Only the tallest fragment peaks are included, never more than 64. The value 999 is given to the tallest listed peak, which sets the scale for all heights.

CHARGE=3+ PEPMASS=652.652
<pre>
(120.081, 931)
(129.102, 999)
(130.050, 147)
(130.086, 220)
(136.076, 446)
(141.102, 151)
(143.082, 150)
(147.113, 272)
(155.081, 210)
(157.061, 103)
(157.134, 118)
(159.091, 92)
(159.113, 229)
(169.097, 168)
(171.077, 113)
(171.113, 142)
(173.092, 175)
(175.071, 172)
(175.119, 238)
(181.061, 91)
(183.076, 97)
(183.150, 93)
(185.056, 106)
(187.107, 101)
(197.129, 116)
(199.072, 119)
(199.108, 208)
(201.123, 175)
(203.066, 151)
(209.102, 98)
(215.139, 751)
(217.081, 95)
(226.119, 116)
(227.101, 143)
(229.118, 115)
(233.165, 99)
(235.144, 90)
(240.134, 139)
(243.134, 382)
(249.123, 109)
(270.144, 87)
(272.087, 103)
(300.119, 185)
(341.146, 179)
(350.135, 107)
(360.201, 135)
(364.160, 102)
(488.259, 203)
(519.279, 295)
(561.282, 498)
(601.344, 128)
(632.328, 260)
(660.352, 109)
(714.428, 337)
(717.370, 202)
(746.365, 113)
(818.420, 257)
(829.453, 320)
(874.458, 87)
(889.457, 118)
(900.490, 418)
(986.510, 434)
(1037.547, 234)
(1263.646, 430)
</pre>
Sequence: IESDFTPEHADLIQGQR [0.99]
Modified residues: none | Formula: C84H130N24O30 | Matched intensity: 38% | Order taken from the database: I1-E2, S3-T6, P7-E8, G15-Q16
Annotation:
| m/z | ion |
|---|---|
| 120.081 | F immonium |
| 175.119 | y1 |
| 215.139 | a2 |
| 243.134 | b2 |
| 350.135 | internal SDF |
| 360.201 | y3 |
| 364.160 | internal PEH |
| 488.259 | y4 |
| 519.279 | y9 2+ |
| 601.344 | y5 |
| 632.328 | y11 2+ |
| 714.428 | y6 |
| 829.453 | y7 |
| 900.490 | y8 |
| 1037.547 | y9 |
| 1263.646 | y11 |

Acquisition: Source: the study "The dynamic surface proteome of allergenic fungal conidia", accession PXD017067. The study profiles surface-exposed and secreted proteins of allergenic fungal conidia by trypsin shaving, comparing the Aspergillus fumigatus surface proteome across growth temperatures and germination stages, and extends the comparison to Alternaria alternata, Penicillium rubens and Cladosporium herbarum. Sample conditions: organism: Alternaria alternata; material: resting conidia. Enzymatic digestion was performed using trypsin. The spectra were recorded on Q Exactive.